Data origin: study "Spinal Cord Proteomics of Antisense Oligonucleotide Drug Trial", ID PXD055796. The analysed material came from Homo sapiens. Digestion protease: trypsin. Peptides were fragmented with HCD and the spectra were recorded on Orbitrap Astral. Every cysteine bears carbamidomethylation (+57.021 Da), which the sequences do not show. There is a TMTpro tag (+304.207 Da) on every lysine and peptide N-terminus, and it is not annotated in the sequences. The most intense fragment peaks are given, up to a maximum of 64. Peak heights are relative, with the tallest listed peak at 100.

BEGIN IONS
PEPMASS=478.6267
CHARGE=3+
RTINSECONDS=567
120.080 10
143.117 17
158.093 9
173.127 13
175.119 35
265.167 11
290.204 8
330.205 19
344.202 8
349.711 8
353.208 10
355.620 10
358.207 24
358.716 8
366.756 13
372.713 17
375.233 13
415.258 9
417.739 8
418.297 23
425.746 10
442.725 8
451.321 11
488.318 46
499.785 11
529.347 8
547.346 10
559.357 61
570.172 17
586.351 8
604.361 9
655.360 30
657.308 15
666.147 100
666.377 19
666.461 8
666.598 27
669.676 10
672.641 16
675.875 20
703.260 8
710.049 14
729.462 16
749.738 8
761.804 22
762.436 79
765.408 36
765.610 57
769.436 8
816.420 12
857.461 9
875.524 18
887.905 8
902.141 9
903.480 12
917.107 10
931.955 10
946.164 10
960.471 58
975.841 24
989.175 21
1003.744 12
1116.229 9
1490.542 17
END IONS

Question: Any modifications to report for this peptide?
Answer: No.

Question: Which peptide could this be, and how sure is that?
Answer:
- LEGTGLALSLR: confident

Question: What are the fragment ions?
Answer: 158.093 (y1-NH3) | 175.119 (y1) | 358.207 (y3-NH3) | 375.233 (y3) | 418.297 (b1) | 488.318 (y4) | 499.785 (y10-H2O²⁺) | 547.346 (b2) | 559.357 (y5) | 586.351 (b3-H2O) | 604.361 (b3) | 729.462 (y7) | 762.436 (b5) | 875.524 (b6)

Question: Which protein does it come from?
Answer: Laminin subunit gamma-3 (LAMC3, Q9Y6N6), residues 577 to 587.

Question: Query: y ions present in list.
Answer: y1, y3, y4, y5 and y7.